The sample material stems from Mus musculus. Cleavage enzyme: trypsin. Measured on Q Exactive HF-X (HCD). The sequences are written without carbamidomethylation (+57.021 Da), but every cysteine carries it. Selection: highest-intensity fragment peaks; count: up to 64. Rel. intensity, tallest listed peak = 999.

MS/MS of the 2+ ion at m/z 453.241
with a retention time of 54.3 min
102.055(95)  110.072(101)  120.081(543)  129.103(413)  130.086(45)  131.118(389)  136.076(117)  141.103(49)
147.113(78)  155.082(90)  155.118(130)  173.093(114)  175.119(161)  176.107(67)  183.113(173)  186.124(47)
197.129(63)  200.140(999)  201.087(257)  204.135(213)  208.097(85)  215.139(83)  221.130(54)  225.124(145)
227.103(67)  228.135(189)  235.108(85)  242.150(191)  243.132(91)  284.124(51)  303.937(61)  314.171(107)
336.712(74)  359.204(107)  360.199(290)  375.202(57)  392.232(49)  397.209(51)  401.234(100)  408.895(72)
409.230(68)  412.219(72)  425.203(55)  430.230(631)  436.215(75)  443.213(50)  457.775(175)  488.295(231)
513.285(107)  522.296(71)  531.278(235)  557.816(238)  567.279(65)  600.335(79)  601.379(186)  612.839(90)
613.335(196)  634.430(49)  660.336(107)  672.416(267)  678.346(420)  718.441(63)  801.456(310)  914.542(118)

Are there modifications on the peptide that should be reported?
No modifications to list.

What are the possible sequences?
NLFTPEGK
Certainty: 99%

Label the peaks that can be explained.
ion	m/z
imm. E	102.055
imm. F	120.081
y1-H2O	129.103
y1-NH3	130.086
y1	147.113
y2-H2O	186.124
a2	200.140
y2	204.135
b2	228.135
internal PEG	284.124
b3	375.202
y4-H2O	412.219
y4	430.230
y5	531.278
y6-H2O	660.336
y6	678.346
Likely also present: LQAEIEALKGQR, 3+, precursor 452.59. Ions: y1 175.119, b2 242.150, y3 360.199, y4 488.295, y5 601.379, y6 672.416, y7 801.456, y8 914.542